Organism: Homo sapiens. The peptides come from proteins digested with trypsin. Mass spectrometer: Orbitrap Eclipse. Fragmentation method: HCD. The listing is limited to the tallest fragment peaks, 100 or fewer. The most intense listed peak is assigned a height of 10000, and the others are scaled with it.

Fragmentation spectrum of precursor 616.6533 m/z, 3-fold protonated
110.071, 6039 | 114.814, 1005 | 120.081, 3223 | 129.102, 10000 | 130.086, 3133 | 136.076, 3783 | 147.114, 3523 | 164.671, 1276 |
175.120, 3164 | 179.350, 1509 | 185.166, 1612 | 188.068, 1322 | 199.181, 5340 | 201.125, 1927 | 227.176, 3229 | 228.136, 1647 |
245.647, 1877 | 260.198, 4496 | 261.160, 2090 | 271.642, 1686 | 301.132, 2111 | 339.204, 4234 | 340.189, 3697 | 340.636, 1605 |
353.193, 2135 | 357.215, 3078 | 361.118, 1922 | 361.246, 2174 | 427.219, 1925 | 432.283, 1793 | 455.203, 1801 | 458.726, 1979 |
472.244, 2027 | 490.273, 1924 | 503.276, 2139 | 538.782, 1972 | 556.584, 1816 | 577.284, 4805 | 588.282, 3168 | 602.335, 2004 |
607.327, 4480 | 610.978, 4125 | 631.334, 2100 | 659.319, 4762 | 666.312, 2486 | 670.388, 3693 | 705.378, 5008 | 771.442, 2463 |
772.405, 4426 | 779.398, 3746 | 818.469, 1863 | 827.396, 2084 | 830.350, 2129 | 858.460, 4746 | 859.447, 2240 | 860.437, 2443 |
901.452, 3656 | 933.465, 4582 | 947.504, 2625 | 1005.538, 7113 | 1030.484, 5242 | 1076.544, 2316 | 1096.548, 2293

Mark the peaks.
147.114 [y1 +K], 577.284 [y5], 705.378 [y6 +K], 353.193 [y6^2], 818.469 [y7 +I], 947.504 [y8 +E], 1076.544 [y9 +E], 538.782 [y9^2], 860.437 [y15^2], 588.282 [b5], 659.319 [b6 +A], 772.405 [b7 +L], 901.452 [b8 +E], 1030.484 [b9 +E], 129.102 [y1-H2O], 130.086 [y1-NH3], 610.978 [precursor-NH3^3], 361.118 [internal AC[+57.0215]E]

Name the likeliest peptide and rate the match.
KAC[+57.0215]EVALEEIKAETEK
Confidence in the match: 0.99

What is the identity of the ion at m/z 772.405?
The ion observed at m/z 772.405 is b7. It represents the first 7 residues (KACEVAL), charge 1+.

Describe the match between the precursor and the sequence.
The error is +1.9 ppm relative to the theoretical m/z of 616.6522.